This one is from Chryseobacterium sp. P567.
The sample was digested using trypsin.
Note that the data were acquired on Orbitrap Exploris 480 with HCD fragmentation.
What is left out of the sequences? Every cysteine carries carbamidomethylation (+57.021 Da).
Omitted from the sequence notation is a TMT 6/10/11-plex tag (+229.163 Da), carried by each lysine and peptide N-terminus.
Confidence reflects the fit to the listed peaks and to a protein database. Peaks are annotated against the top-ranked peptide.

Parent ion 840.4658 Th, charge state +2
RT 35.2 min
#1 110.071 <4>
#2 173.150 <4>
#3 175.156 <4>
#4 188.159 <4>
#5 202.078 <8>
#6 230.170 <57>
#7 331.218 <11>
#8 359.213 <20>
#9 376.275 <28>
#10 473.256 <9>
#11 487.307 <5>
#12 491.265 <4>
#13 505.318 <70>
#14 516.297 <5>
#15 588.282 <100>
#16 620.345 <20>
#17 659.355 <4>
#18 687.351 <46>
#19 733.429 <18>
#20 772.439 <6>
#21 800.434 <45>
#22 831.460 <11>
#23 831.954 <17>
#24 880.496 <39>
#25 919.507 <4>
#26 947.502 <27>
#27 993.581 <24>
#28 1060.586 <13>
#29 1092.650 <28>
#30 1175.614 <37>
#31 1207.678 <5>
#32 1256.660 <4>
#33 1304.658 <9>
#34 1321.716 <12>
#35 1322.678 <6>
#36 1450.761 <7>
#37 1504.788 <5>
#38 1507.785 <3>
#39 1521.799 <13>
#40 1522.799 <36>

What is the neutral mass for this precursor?
The expression (m/z − 1.00728) × 2 evaluates to 1678.917 Da.

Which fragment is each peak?
376.275 = y1 | 505.318 = y2 | 620.345 = y3 | 733.429 = y4 | 880.496 = y5 | 993.581 = y6 | 1092.650 = y7 | 1207.678 = y8 | 1321.716 = y9 | 359.213 = b1 | 473.256 = b2 | 588.282 = b3 | 687.351 = b4 | 800.434 = b5 | 947.502 = b6 | 1060.586 = b7 | 1175.614 = b8 | 1304.658 = b9 | 487.307 = y2-18 | 331.218 = a1 | 659.355 = a4 | 772.439 = a5 | 919.507 = a6 | 831.460 = precursor-18(2+) | 831.954 = precursor-17(2+) | 230.170 = cleaved tag

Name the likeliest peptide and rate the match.
ENDVIFLDEK (confidence 0.99)

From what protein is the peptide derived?
N-acetylmuramoyl-L-alanine amidase (EG352_16990, A0AAD1DXR2, Chryseobacterium indologenes), residues 126 to 135 (not unique: other genes encoding it, 4).

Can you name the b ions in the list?
b1, b2, b3, b4, b5, b6, b7, b8 and b9.

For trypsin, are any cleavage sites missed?
Zero missed sites.